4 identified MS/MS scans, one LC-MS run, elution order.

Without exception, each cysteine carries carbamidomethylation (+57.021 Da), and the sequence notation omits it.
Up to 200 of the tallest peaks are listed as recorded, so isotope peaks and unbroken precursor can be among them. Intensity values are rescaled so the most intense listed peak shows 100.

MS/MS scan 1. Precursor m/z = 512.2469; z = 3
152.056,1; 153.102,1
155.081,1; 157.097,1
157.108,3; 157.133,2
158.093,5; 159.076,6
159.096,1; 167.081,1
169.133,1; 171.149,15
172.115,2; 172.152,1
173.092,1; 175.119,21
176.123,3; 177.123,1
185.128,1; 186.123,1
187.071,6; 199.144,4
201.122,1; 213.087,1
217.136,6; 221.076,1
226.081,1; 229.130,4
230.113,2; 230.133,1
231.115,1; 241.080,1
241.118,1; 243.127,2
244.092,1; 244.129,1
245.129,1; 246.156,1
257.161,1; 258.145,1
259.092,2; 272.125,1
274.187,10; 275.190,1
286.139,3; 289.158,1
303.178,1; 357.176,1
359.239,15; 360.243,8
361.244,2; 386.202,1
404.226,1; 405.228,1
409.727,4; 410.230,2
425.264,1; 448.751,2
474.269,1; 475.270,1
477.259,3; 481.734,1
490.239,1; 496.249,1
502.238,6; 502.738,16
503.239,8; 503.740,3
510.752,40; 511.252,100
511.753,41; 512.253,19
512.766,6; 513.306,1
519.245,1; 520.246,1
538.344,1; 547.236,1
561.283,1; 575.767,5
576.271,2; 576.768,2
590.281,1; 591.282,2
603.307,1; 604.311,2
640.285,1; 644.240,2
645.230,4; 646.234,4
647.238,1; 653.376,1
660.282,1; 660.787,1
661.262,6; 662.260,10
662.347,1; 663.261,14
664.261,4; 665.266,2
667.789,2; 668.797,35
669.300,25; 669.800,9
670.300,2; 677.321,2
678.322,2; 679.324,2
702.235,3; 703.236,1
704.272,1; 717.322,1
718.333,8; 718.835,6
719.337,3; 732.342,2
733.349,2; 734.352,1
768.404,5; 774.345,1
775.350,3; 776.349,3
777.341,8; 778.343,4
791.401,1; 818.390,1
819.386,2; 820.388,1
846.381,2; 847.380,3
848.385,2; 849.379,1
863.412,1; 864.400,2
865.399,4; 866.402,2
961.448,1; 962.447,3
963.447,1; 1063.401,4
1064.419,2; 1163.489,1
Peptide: VVGECGDRTGTEVR (0.99)
Elemental formula: C60H103N21O24S
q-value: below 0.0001
Species: Ruegeria pomeroyi
Precursor neutral mass: 1533.719 Da
Peak identities: 175.119 y1 +R | 274.187 y2 +V | 662.347 y6 | 409.727 y7^2 +R | 575.767 y10^2 +CGD | 640.285 y11^2 +E | 668.797 y12^2 +G | 718.333 y13^2 +V | 199.144 b2 +VV | 157.108 y1-18 | 158.093 y1-17 | 257.161 y2-17 | 386.202 y3-17 | 660.282 y12-17^2 | 171.149 a2 | 286.139 internal VGE | 159.096 y1-17 iso1 | 172.152 a2 iso1 | 176.123 y1 iso1 | 275.190 y2 iso1 | 410.230 y7^2 iso1 | 576.271 y10^2 iso1 | 576.768 y10^2 iso2 | 660.787 y12-17^2 iso1 | 669.300 y12^2 iso1 | 669.800 y12^2 iso2 | 670.300 y12^2 iso3 | 718.835 y13^2 iso1 | 719.337 y13^2 iso2

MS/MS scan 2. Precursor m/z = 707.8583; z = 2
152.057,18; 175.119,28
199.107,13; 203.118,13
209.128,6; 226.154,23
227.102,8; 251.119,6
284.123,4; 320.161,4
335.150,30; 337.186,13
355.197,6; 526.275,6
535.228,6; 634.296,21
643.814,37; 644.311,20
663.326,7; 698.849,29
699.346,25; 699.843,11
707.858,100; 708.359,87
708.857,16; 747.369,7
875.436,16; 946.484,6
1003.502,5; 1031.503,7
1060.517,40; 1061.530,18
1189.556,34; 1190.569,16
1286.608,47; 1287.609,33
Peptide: KPEGGAQIVAECR (0.99)
Elemental formula: C58H99N19O20S
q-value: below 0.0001
Species: Ruegeria pomeroyi
Precursor neutral mass: 1413.702 Da
Peak identities: 175.119 y1 +R | 335.150 y2 +C | 535.228 y4 +AE | 634.296 y5 +V | 747.369 y6 +I | 875.436 y7 +Q | 946.484 y8 +A | 1003.502 y9 +G | 1060.517 y10 +G | 1189.556 y11 +E | 1286.608 y12 +P | 643.814 y12^2 | 226.154 b2 +KP | 355.197 b3 +E | 209.128 b2-17 | 337.186 b3-18 | 698.849 precursor-18^2 | 707.858 precursor^2 | 199.107 internal PE-28 | 227.102 internal PE | 284.123 internal PEG | 644.311 y12^2 iso1 | 699.346 precursor-18^2 iso1 | 699.843 precursor-18^2 iso2 | 708.359 precursor^2 iso1 | 708.857 precursor^2 iso2 | 1061.530 y10 iso1 | 1190.569 y11 iso1 | 1287.609 y12 iso1

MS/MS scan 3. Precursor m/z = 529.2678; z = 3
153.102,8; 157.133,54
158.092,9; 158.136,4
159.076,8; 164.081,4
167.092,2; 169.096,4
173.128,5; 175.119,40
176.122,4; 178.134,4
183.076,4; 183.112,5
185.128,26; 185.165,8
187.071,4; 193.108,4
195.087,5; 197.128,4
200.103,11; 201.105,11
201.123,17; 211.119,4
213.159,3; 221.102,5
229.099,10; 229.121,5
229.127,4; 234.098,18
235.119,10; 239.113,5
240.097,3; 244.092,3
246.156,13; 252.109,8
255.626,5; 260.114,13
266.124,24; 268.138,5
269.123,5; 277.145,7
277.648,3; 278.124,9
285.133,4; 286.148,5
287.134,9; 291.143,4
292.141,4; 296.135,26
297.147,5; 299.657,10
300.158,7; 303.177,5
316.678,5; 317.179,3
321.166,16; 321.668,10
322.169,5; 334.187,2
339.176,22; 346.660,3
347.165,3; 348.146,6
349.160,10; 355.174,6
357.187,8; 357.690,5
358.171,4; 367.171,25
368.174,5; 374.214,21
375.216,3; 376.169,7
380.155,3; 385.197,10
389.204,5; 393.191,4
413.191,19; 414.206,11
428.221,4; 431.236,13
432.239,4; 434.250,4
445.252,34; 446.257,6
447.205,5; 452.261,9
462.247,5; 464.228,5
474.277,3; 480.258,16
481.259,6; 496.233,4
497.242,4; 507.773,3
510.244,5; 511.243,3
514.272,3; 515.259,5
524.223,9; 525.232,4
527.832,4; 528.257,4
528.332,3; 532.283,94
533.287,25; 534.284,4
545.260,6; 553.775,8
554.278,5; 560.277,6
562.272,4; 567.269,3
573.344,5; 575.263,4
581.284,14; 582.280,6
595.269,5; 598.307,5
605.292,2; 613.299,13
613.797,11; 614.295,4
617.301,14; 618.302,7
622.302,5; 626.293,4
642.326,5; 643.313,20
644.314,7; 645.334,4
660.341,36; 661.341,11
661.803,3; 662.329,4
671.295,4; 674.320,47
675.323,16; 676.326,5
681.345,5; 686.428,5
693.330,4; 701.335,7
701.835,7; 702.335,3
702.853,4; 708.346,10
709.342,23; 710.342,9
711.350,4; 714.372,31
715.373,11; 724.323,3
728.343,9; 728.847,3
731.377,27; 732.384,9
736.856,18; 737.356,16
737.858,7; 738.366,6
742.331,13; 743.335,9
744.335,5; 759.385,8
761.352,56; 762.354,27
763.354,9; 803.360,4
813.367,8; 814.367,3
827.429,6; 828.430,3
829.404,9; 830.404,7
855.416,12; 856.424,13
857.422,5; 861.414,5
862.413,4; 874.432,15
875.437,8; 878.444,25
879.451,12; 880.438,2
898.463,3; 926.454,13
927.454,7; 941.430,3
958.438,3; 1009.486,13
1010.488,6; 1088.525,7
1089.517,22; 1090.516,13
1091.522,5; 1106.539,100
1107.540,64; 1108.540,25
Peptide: LAGTHPMFAQSAQAR (0.99)
Elemental formula: C68H108N22O20S
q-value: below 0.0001
Species: Ruegeria pomeroyi
Precursor neutral mass: 1584.782 Da
Peak identities: 175.119 y1 +R | 246.156 y2 +A | 374.214 y3 +Q | 445.252 y4 +A | 532.283 y5 +S | 660.341 y6 +Q | 731.377 y7 +A | 878.444 y8 +F | 1009.486 y9 +M | 1106.539 y10 +P | 553.775 y10^2 | 622.302 y11^2 +H | 701.335 y13^2 +GT | 736.856 y14^2 +A | 185.128 b2 +LA | 480.258 b5 +GTH | 708.346 b7 +PM | 855.416 b8 +F | 926.454 b9 +A | 158.092 y1-17 | 229.127 y2-17 | 357.187 y3-17 | 514.272 y5-18 | 515.259 y5-17 | 642.326 y6-18 | 643.313 y6-17 | 861.414 y8-17 | 1088.525 y10-18 | 1089.517 y10-17 | 545.260 y10-17^2 | 613.299 y11-18^2 | 728.343 y14-17^2 | 462.247 b5-18 | 562.272 b11-18^2 | 157.133 a2 | 452.261 a5 | 898.463 a9 | 159.076 internal GT | 200.103 internal AQ | 201.105 internal PM-28 | 211.119 internal TH-28 | 221.102 internal TH-18 | 229.099 internal PM | 235.119 internal HP | 239.113 internal TH | 269.123 internal AQS-18 | 278.124 internal GTH-18 | 287.134 internal AQS | 296.135 internal GTH | 358.171 internal AQSA | 367.171 internal AGTH | 376.169 internal PMF | 393.191 internal GTHP | 447.205 internal PMFA | 575.263 internal PMFAQ | 158.136 a2 iso1 | 176.122 y1 iso1 | 368.174 internal AGTH iso1 | 375.216 y3 iso1 | 446.257 y4 iso1 | 481.259 b5 iso1 | 533.287 y5 iso1 | 554.278 y10^2 iso1 | 613.797 y11-18^2 iso1 | 614.295 y11-18^2 iso2 | 644.314 y6-17 iso1 | 661.341 y6 iso1 | 701.835 y13^2 iso1 | 702.335 y13^2 iso2 | 728.847 y14-17^2 iso1 | 732.384 y7 iso1 | 737.356 y14^2 iso1 | 737.858 y14^2 iso2 | 738.366 y14^2 iso3 | 856.424 b8 iso1 | 857.422 b8 iso2 | 862.413 y8-17 iso1 | 879.451 y8 iso1 | 927.454 b9 iso1 | 1010.488 y9 iso1 | 1090.516 y10-17 iso1 | 1091.522 y10-17 iso2 | 1107.540 y10 iso1 | 1108.540 y10 iso2
Probably mixed in: AGHFPAQLSGGEQQR (3+), giving 266.124 b3 | 303.177 y2 | 413.191 b4 | 431.236 y3 | 510.244 b5 | 560.277 y4 | 581.284 b6 | 617.301 y5 | 674.320 y6 | 709.342 b7 | 761.352 y7 | 874.432 y8

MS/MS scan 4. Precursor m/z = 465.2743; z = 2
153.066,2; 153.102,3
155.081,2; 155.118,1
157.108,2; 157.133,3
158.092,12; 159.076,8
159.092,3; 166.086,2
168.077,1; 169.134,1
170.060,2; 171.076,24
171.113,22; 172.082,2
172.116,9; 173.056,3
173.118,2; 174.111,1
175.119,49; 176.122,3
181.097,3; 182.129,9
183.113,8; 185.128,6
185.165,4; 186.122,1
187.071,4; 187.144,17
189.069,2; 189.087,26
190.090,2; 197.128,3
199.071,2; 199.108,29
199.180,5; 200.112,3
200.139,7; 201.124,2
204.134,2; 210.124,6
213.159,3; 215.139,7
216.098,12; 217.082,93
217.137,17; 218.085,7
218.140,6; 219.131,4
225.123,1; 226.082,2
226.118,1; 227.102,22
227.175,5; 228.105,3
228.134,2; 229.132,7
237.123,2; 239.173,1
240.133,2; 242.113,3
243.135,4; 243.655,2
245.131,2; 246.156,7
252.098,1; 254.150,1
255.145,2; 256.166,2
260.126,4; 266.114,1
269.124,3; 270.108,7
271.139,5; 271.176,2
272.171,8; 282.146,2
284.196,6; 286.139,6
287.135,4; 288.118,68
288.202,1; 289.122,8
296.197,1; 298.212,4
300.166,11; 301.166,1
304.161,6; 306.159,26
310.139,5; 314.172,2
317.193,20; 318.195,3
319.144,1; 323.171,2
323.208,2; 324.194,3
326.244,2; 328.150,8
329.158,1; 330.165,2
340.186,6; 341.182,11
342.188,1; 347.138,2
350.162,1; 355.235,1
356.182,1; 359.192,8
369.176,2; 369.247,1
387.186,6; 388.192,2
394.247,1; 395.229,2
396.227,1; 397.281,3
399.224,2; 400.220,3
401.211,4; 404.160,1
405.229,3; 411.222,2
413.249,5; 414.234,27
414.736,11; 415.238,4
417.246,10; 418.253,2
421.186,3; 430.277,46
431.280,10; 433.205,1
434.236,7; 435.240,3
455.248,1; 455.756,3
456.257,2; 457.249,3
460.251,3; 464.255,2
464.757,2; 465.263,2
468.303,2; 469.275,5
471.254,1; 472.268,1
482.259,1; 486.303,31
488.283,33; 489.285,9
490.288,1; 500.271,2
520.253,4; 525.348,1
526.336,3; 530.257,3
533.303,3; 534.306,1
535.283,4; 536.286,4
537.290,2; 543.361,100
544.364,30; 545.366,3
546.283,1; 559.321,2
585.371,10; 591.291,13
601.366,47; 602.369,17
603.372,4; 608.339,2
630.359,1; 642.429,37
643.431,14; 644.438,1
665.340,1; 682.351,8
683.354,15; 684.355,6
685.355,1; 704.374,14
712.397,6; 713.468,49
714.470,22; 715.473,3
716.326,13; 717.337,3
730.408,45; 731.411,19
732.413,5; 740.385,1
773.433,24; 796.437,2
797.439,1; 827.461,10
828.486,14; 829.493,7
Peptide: TDAVLLAAR (0.99)
Elemental formula: C40H72N12O13
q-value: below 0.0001
Species: Ruegeria pomeroyi
Precursor neutral mass: 928.534 Da
Peak identities: 175.119 y1 +R | 246.156 y2 +A | 317.193 y3 +A | 430.277 y4 +L | 543.361 y5 +L | 642.429 y6 +V | 713.468 y7 +A | 828.486 y8 +D | 217.082 b2 +TD | 288.118 b3 +A | 387.186 b4 +V | 500.271 b5 +L | 157.108 y1-18 | 158.092 y1-17 | 229.132 y2-17 | 300.166 y3-17 | 413.249 y4-17 | 526.336 y5-17 | 199.071 b2-18 | 270.108 b3-18 | 369.176 b4-18 | 482.259 b5-18 | 189.087 a2 | 260.126 a3 | 359.192 a4 | 157.133 internal LA-28 | 171.113 internal AV | 185.128 internal LA | 185.165 internal VL-28 | 187.071 internal DA | 199.180 internal LL-28 | 213.159 internal VL | 227.175 internal LL | 256.166 internal LAA | 284.196 internal AVL | 286.139 internal DAV | 298.212 internal LLA | 326.244 internal VLL | 369.247 internal LLAA | 397.281 internal AVLL | 399.224 internal DAVL | 176.122 y1 iso1 | 190.090 a2 iso1 | 218.085 b2 iso1 | 289.122 b3 iso1 | 318.195 y3 iso1 | 388.192 b4 iso1 | 431.280 y4 iso1 | 544.364 y5 iso1 | 545.366 y5 iso2 | 643.431 y6 iso1 | 644.438 y6 iso2 | 714.470 y7 iso1 | 715.473 y7 iso2 | 829.493 y8 iso1
Probably mixed in: SAGMVPTIR (2+), giving 159.076 b2 | 216.098 b3 | 288.202 y2 | 347.138 b4 | 486.303 y4 | 585.371 y5 | 773.433 y7

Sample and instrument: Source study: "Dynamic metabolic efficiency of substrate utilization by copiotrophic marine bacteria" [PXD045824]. Species listed for the study: Alteromonas macleodii and Ruegeria pomeroyi DSS-3. Sample details: strain: DSS-3; material: cells; medium: acetate. Enzyme used for proteolysis: trypsin. Instrument | Orbitrap Fusion.